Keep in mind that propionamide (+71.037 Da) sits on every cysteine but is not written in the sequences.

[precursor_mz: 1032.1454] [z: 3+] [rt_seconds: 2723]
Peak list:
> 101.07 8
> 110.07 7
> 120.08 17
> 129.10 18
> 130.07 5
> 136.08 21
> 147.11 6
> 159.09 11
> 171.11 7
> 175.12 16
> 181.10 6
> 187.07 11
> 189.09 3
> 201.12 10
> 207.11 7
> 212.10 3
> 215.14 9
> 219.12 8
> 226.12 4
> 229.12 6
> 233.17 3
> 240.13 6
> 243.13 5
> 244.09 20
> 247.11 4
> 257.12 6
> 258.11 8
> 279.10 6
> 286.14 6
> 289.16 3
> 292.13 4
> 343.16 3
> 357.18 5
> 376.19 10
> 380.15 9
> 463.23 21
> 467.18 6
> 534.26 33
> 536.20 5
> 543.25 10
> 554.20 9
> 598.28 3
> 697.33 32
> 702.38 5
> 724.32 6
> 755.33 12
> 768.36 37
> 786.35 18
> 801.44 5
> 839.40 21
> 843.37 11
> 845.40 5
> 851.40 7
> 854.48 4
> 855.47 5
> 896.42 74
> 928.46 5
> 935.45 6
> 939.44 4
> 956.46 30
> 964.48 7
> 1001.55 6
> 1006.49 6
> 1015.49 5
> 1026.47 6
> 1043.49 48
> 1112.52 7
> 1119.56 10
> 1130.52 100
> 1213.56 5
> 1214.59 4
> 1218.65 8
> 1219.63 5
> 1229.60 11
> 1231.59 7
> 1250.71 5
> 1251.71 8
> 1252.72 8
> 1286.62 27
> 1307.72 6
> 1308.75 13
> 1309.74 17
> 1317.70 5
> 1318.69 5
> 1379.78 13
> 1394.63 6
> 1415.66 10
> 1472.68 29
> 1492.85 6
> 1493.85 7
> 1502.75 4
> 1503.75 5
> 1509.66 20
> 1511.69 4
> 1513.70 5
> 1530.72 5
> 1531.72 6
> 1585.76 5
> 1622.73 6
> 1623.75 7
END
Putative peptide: KQNGDGWGISSTYDIGEGVSFGAAYASSNR (prob. 0.50) or KQNGDGWGLSSTYDIGEGVSFGAAYASSNR (prob. 0.50)
Precursor neutral mass: 3093.414 Da
Peak identities (top candidate): b11 at 1130.52; y9 at 896.42; b10 at 1043.49; y7 at 768.36; y5 at 534.26; y6 at 697.33; b9 at 956.46; y15 at 1472.68; y13 at 1286.62; y4 at 463.23; y8 at 839.40; immonium Y at 136.08; b14 at 1509.66; int(GEG) at 244.09; b7 at 786.35; immonium F at 120.08; y1 at 175.12; b14++ at 755.33; int(GE) at 187.07; immonium W at 159.09; b8 at 843.37; y3 at 376.19; b5 at 543.25; y14 at 1415.66; int(IS) at 201.12; int(TYD) at 380.15; immonium Q at 101.07; b11-H2O at 1112.52; int(GI) at 171.11; b20++ at 1026.47; b13 at 1394.63; int(STYD) at 467.18; b15 at 1622.73; int(YD) at 279.10; int(DIG) at 286.14; int(DI) at 229.12; b2-NH3 at 240.13; int(IGEG) at 357.18; y16 at 1585.76; b12-H2O at 1213.56; a10 at 1015.49; b9-NH3 at 939.44; b6-NH3++ at 292.13; int(GEGV) at 343.16; int(ST) at 189.09; y2 at 289.16

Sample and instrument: Protein digestion was performed with trypsin. Acquired on Q Exactive.